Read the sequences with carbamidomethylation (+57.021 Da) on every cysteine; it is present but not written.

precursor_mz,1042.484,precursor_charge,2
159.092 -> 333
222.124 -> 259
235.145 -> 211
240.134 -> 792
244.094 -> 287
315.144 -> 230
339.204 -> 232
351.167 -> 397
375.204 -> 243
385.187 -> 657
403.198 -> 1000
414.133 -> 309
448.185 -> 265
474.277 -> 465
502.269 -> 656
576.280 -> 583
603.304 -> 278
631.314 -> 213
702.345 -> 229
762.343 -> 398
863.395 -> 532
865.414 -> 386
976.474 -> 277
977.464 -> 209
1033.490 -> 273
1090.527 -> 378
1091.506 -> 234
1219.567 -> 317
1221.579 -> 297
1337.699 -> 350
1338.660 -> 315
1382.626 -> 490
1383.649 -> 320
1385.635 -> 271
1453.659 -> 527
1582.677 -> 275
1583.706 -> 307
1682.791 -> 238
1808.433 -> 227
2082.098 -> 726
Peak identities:
448.185  y3
576.280  y4
762.343  y6
863.395  y7
976.474  y8
1090.527  y9
1219.567  y10
1382.626  y11
1453.659  y12
240.134  b2
403.198  b3
502.269  b4
631.314  b5
702.345  b6
865.414  b7
1221.579  b10
244.094  y2-H2O
222.124  b2-H2O
385.187  b3-H2O
375.204  a3
1033.490  parent-H2O 2+
315.144  int(WQ)
159.092  imm(W)
Peptide matches:
1. (pyro)-QKYVEAYENLTGEKWQD (99%)
Bonds covered: 12 of 16; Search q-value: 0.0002; Stretches of unproven order: Q1-K2, G12-E13, W15-D17

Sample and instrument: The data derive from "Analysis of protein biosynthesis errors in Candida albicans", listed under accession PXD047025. In terms of species, the sample is from Candida albicans. Experimental condition: strain: T0; genotype: wild type; material: cells; medium: YPD; time: exponential phase (OD 1.0-1.5). Digestion protease: trypsin. Source instrument: Q Exactive.